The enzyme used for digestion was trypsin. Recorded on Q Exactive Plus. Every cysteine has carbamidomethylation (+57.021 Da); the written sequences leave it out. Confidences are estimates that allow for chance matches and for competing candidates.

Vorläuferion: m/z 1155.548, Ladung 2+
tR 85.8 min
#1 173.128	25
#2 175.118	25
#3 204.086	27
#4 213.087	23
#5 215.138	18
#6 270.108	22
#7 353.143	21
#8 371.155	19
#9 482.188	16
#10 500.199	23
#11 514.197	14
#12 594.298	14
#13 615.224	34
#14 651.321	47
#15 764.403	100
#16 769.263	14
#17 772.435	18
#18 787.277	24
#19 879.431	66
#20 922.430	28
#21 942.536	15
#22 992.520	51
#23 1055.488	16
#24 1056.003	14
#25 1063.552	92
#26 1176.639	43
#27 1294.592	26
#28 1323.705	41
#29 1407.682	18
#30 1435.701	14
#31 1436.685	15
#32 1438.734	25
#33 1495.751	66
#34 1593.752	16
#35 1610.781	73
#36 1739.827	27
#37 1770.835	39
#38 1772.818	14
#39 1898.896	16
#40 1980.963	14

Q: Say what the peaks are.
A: {"175.118": "y1 +R", "594.298": "y5", "651.321": "y6 +G", "764.403": "y7 +L", "879.431": "y8 +D", "992.520": "y9 +L", "1063.552": "y10 +A", "1176.639": "y11 +L", "1323.705": "y12 +F", "1438.734": "y13 +D", "1495.751": "y14 +G", "1610.781": "y15 +N(+0.98)", "1739.827": "y16 +E", "1055.488": "y20²⁺", "1593.752": "y15-NH3", "173.128": "a2", "213.087": "internal-PD", "270.108": "internal-PDG", "371.155": "internal-PDGT", "500.199": "internal-PDGTE", "615.224": "internal-PDGTEN(+0.98)"}

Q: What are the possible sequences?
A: SIPDGTEN(+0.98)GDFLALDLGGTNFR (99%)

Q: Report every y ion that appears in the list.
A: y1, y5, y6, y7, y8, y9, y10, y11, y12, y13, y14, y15, y16 and y20.

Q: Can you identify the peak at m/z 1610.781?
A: m/z 1610.781 = y15; the last 15 residues (NGDFLALDLGGTNFR), charge 1+.

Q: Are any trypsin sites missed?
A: No missed cleavages.

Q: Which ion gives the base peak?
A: m/z 764.403, ion y7, the last 7 residues (LGGTNFR), charge 1+.